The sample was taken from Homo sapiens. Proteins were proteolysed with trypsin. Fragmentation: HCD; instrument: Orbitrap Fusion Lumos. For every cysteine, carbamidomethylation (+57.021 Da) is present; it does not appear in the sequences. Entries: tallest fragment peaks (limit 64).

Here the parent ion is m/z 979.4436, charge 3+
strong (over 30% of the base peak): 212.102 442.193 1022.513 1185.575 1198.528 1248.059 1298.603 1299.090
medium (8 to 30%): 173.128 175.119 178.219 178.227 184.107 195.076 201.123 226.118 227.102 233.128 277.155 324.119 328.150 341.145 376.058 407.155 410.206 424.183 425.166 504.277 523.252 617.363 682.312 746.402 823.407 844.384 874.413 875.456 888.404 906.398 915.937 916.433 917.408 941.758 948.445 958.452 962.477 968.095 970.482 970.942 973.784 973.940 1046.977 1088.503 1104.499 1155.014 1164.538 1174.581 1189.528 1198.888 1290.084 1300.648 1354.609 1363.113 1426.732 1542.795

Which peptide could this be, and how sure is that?
NPETVSTDFDECDKLYFEELSLER [secure]

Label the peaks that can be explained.
173.128: internal TV-CO
175.119: y_1
184.107: a_2
195.076: b_2-NH3
201.123: internal TV
212.102: b_2
227.102: internal PE
277.155: internal LY
324.119: b_3-NH3
328.150: internal PET
341.145: b_3
424.183: b_4-H2O
425.166: b_4-NH3
442.193: b_4
504.277: y_4
523.252: b_5-H2O
617.363: y_5
746.402: y_6
875.456: y_7
915.937: y_14^2+
916.433: y_14^2+ isotope
1022.513: y_8
1046.977: y_16^2+
1104.499: y_17^2+
1155.014: y_18^2+
1185.575: y_9
1189.528: y_19-H2O^2+
1198.528: y_19^2+
1248.059: y_20^2+
1290.084: y_21-NH3^2+
1298.603: y_21^2+
1354.609: y_22-NH3^2+
1363.113: y_22^2+

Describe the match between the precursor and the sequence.
The m/z calculates to 979.4429, so the error is +0.7 ppm.

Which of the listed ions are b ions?
b2, b3 and b4.

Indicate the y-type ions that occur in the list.
y1, y4, y5, y6, y7, y8, y9, y14, y16, y17, y18, y19, y20, y21 and y22.

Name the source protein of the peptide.
Carbamoyl-phosphate synthase [ammonia], mitochondrial (CPS1, P31327), residues 1016 to 1039.